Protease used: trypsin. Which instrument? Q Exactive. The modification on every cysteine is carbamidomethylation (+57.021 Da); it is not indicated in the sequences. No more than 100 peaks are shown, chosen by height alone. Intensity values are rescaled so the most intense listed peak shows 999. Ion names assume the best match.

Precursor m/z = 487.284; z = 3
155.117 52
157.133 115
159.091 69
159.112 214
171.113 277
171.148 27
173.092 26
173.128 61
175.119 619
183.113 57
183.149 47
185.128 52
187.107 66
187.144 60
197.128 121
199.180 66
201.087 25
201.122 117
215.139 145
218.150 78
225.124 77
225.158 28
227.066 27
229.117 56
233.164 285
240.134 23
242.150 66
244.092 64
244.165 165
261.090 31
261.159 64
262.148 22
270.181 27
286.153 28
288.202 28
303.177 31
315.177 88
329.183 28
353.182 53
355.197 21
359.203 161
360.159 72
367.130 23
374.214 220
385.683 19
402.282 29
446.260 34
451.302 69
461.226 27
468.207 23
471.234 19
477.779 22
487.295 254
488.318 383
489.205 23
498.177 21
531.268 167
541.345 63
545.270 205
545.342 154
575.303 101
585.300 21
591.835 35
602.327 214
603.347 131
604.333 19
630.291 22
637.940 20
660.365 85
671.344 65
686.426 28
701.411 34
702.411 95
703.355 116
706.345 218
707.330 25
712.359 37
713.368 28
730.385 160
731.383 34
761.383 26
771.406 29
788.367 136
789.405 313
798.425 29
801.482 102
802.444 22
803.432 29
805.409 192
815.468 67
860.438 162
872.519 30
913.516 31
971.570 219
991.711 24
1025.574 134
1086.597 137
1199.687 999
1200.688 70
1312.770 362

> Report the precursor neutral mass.
Applying (m/z − 1.00728) × 3 yields 1458.830 Da.

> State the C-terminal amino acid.
R, arginine.

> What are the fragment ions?
175.119 [y1], 402.282 [y3], 686.426 [y6], 815.468 [y7], 971.570 [y8], 1086.597 [y9], 1199.687 [y10], 1312.770 [y11], 261.159 [b2], 477.779 [y8-NH3++], 591.835 [y10-NH3++], 233.164 [a2], 1200.688 [y10 isotope]

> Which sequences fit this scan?
FLIDREGQVVKR (confidence 99%)

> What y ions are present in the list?
y1, y3, y6, y7, y8, y9, y10 and y11.

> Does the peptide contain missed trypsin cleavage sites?
2, on the C-terminal side of R5 and K11.